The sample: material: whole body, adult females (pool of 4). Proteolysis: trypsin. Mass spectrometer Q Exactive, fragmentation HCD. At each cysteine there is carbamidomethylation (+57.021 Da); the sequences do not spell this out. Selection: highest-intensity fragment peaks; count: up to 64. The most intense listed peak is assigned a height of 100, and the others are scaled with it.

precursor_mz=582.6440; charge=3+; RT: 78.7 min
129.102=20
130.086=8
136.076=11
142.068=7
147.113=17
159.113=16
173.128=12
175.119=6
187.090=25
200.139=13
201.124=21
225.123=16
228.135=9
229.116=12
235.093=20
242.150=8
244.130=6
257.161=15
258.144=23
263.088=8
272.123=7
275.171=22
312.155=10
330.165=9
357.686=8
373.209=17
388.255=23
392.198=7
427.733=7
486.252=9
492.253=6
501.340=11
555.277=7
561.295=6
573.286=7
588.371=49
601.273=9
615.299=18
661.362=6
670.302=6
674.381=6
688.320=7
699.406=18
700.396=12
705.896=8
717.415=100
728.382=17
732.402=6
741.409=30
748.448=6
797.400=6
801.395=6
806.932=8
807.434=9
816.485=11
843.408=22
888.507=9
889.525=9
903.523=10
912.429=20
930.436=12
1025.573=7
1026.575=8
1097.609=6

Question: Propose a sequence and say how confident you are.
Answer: [Acetyl]-SLDKELDSVESLLQK
Match confidence: almost certain, 99%

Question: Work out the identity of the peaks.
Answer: 129.102 [y1-H2O], 130.086 [y1-NH3], 147.113 [y1], 173.128 [SL-CO internal], 201.124 [SL internal], 225.123 [b2-H2O], 229.116 [LD internal], 242.150 [LQ internal], 244.130 [DK internal], 257.161 [y2-H2O], 258.144 [y2-NH3], 275.171 [y2], 330.165 [a3], 388.255 [y3], 486.252 [b4], 501.340 [y4], 588.371 [y5], 615.299 [b5], 699.406 [y6-H2O], 717.415 [y6], 728.382 [b6], 816.485 [y7], 843.408 [b7], 903.523 [y8], 912.429 [b8-H2O], 930.436 [b8]

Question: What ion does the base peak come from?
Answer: What appears at m/z 717.415 is y6, namely the last 6 residues (ESLLQK), charge 1+.

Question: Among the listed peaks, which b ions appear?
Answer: b4, b5, b6, b7 and b8.

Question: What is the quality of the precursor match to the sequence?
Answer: Error +0.4 ppm vs. calculated m/z 582.6438.

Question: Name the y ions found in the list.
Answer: y1, y2, y3, y4, y5, y6, y7 and y8.